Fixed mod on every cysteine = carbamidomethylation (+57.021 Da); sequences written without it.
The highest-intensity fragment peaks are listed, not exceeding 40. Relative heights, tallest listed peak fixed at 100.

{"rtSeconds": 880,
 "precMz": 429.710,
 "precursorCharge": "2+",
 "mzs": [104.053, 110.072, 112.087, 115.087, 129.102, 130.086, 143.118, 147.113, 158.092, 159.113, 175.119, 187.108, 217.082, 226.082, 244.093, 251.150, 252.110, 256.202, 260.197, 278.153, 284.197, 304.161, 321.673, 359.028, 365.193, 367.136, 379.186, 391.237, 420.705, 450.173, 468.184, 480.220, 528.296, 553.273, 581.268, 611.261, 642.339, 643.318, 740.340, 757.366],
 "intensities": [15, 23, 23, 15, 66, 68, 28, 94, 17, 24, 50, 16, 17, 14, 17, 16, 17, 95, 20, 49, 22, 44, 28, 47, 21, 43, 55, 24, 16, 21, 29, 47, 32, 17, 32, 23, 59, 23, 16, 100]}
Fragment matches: 147.113 y1+, 278.153 y2+, 391.237 y3+, 528.296 y4+, 642.339 y5+, 321.673 y5++, 757.366 y6+, 379.186 y6++, 217.082 b2+, 468.184 b4+, 581.268 b5+, 129.102 y1-H2O+, 130.086 y1-NH3+, 740.340 y6-NH3+, 450.173 b4-H2O+, 226.082 b4-NH3++, 553.273 a5+, 420.705 prec-H2O++, 251.150 int. HI, 252.110 int. NH, 365.193 int. NHI, 367.136 int. N(deam)NH, 480.220 int. N(deam)NHI, 104.053 M immonium, 110.072 H immonium
Top candidate: TN(deam)NHIMK
Conf.: very strong, 99%
Other possibilities: none
Modifications: deamidation on N2 | Elemental formula: C35H59N11O12S | Monoisotopic mass: 857.4065 Da | Species: Homo sapiens | Order not fixed by the main ion series: none

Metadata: The sample is from Homo sapiens. The protease used was trypsin. Precursors were fragmented using HCD.